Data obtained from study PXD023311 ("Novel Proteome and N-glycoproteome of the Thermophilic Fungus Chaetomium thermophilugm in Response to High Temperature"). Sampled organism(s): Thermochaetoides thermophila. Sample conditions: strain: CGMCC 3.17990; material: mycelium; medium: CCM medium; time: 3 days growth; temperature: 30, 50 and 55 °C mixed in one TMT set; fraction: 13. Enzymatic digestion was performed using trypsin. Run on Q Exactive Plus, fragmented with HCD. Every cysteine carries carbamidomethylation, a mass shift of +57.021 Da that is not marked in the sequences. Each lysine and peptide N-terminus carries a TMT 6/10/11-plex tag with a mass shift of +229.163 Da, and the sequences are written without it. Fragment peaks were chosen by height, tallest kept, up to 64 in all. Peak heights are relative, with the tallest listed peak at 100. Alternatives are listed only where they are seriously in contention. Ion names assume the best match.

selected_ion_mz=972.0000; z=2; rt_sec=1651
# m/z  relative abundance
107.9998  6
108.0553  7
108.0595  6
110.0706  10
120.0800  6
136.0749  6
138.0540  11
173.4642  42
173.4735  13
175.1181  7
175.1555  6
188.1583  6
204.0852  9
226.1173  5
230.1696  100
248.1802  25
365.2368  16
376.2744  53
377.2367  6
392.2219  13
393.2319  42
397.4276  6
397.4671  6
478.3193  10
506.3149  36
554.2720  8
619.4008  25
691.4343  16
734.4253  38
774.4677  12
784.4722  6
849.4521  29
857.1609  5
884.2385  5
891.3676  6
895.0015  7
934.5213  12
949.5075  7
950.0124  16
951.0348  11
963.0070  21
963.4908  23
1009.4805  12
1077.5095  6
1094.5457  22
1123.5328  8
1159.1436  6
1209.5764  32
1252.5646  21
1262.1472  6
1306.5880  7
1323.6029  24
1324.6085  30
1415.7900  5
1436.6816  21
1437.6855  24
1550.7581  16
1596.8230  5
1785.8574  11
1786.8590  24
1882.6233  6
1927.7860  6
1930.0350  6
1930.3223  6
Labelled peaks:
- y1 +K, 376.2744
- y4 +ALM, 691.4343
- y6 +NE, 934.5213
- y7 +C, 1094.5457
- y8 +D, 1209.5764
- y9 +D, 1324.6085
- y10 +L, 1437.6855
- y11 +L, 1550.7581
- b1 +Y, 393.2319
- b2 +L, 506.3149
- b3 +L, 619.4008
- b4 +D, 734.4253
- b5 +D, 849.4521
- b6 +C, 1009.4805
- b7 +N, 1123.5328
- b8 +E, 1252.5646
- b9 +A, 1323.6029
- b10 +L, 1436.6816
- b9-NH3, 1306.5880
- a1, 365.2368
- a2, 478.3193
- precursor-NH3^2, 963.4908
- imm(Y), 136.0749
- whole tag, 230.1696
Candidate: YLLDDCNEALMK (99%)
Modifications: only the fixed ones | Calculated monoisotopic mass: 1941.9946 Da | Precursor mass error: -4.7 ppm | Explained intensity: 62% | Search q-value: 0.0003 | From protein: Putative cohesin complex protein (CTHT_0056640, G0SCB6) | Organism: Chaetomium thermophilum | Precursor neutral mass: 1941.985 Da